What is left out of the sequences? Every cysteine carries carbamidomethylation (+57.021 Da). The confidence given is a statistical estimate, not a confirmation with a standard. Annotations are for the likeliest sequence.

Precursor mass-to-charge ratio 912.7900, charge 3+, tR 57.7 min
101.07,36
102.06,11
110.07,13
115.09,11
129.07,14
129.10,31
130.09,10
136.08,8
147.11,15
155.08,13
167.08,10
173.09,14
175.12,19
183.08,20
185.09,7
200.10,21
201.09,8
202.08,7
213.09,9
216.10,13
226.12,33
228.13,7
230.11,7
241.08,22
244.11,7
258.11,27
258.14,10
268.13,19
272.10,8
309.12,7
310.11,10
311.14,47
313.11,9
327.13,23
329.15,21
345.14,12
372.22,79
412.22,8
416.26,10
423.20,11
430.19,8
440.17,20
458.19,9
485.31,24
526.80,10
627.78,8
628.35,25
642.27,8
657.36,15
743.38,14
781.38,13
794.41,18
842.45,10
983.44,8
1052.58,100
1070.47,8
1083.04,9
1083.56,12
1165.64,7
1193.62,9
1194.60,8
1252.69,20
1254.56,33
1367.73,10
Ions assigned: y1 (147.11), y3 (372.22), y4 (485.31), y6 (657.36), y7 (794.41), y11 (1193.62), y20++ (1083.04), b2 (201.09), b3 (329.15), b4 (458.19), y1-H2O (129.10), y1-NH3 (130.09), y2-NH3 (258.14), b2-H2O (183.08), b3-H2O (311.14), a1 (102.06), a2 (173.09), a4 (430.19), int(HGD) (310.11), int(LHGD) (423.20), imm Q (101.07), imm H (110.07)
ID: EAQELSQNSAIKQDAQSLHGDIPQK as its M+1 isotope
Estimated probability: 0.70
Alternatives: EAQELSQN[Deamidated]SAIKQDAQSLHGDIPQK (0.05); EAQELSQNSAIKQ[Deamidated]DAQSLHGDIPQK (0.05); none of these (0.20)
Observed mass: 2735.348 Da (M+1 peak)

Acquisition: The sample was sourced from Homo sapiens. The sample: material: peripheral blood mononuclear cells; treatment: inflammatory stimulation; extract: nuclear proteins; method: Q Exactive LC-MS/MS. The peptides come from proteins digested with trypsin. Note that fragmentation was by HCD.